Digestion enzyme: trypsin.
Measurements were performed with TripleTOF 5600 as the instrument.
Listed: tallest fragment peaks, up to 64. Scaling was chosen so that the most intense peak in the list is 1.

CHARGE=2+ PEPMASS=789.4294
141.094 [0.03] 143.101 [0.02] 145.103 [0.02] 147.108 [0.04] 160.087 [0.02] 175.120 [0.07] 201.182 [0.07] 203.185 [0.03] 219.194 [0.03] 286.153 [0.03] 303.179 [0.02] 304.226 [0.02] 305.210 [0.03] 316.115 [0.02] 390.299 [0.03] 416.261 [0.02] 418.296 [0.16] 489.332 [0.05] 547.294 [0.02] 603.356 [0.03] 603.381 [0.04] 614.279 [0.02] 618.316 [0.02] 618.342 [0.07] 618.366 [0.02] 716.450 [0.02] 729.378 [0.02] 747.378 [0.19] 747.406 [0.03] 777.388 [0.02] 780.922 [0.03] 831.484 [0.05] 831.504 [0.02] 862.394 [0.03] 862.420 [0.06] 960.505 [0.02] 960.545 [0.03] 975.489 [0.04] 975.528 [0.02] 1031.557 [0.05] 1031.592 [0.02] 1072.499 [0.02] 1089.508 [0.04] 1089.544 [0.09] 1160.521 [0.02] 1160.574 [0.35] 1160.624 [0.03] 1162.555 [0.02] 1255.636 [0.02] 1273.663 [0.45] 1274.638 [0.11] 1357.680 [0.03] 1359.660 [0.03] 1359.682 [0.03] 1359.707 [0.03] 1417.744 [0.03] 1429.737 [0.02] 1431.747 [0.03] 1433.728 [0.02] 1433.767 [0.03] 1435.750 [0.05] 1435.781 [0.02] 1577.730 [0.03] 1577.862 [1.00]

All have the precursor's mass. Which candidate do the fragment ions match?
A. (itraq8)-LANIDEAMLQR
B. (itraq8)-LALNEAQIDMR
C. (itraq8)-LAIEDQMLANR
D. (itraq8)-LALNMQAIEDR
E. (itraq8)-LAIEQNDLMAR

Best fit: A
Matched b and y ions by option: 17 for A, 7 for B, 5 for C, 7 for D and 5 for E.

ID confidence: high, 99%
Peaks accounted for:
y1	175.120
y2	303.179
y3	416.261
y4	547.294
y5	618.342
y6	747.378
y7	862.420
y8	975.489
y9	1089.544
y10	1160.574
b1	418.296
b2	489.332
b3	603.381
b4	716.450
b5	831.484
b6	960.545
b7	1031.557
y2-NH3	286.153
y6-H2O	729.378
y9-NH3	1072.499
a1	390.299
prec-NH3^2+	780.922
prec	1577.862
internal DEA	316.115
whole tag	305.210